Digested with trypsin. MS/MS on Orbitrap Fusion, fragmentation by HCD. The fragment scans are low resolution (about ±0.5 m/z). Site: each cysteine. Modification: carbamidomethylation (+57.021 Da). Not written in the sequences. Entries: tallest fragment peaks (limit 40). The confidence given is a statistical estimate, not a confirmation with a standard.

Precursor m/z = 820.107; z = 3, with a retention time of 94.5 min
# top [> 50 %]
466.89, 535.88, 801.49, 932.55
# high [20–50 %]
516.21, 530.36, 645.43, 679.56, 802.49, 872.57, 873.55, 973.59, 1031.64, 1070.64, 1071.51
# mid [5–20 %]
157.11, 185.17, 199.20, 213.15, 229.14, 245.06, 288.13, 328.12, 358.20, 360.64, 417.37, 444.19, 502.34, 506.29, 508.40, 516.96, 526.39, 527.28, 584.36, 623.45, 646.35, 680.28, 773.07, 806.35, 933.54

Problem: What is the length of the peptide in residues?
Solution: Number of residues: 23.

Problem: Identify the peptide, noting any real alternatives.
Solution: AMVHSPPVLVLDEPTAGVDIELR
Assignment confidence: 99%

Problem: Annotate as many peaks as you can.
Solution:
157.11  y1-H2O
185.17  b2-H2O
288.13  y2
360.64  b7²⁺
417.37  y3
466.89  b9²⁺
516.21  b10²⁺
526.39  b5
530.36  y4
535.88  y10²⁺
623.45  b6
645.43  y5
646.35  y5 13C
801.49  y7
802.49  y7 13C
872.57  y8
932.55  b9
933.54  b9 13C
973.59  y9
1031.64  b10
1070.64  y10
1071.51  y10 13C